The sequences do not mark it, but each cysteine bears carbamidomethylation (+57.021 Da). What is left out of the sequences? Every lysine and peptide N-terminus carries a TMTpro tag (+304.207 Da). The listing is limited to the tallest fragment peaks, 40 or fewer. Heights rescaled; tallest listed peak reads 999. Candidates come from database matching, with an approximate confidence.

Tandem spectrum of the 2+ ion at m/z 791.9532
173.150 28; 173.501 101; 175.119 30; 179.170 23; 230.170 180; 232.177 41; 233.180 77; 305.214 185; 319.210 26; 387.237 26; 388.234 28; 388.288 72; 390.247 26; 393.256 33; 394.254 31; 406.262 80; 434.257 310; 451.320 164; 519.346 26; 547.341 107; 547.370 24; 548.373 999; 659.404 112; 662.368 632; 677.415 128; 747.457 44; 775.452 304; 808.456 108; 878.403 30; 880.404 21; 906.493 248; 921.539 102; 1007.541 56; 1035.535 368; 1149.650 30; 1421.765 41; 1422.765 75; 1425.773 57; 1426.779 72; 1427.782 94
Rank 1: ELDIMEPK, very high
Chemical formula: C58[13C]14H121N11[15N]4O21S
Precursor mass error: -0.9 ppm
Share of listed intensity explained: 78%
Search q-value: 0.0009
Taxon: Rattus norvegicus
Order not fixed by the main ion series: none
Peak assignments: y_1 at 451.32; y_2 at 548.37; y_3 at 677.42; y_4 at 808.46; y_5 at 921.54; y_7 at 1149.65; b_1 at 434.26; b_2 at 547.34; b_3 at 662.37; b_4 at 775.45; b_5 at 906.49; b_6 at 1035.54; y_3-18 at 659.40; a_1 at 406.26; a_2 at 519.35; a_4 at 747.46; a_6 at 1007.54; intact tag at 305.21

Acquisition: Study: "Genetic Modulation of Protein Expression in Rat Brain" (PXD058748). Source species: Rattus norvegicus. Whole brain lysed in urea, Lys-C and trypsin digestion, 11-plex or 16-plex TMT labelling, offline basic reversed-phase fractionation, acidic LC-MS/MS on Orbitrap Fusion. Recorded for this sample: material: whole brain. The proteins were cleaved with trypsin. Run on Orbitrap Fusion, fragmented with HCD.